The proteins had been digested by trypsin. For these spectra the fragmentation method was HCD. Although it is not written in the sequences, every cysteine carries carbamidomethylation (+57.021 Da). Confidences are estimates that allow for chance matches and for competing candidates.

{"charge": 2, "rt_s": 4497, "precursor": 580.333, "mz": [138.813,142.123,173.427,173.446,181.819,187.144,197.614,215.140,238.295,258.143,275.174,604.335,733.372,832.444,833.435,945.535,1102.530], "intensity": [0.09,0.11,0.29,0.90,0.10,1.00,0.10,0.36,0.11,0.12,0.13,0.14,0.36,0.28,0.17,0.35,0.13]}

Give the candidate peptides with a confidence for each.
TILVESEIQK
Est. probability: 99%
Could also be: -

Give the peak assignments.
a(2)+ 187.144, y(6)+ 733.372, b(2)+ 215.140, y(8)+ 945.535, y(7)+ 832.444, y(5)+ 604.335, y(2)+ 275.174, y(2)-NH3+ 258.143

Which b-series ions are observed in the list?
b2.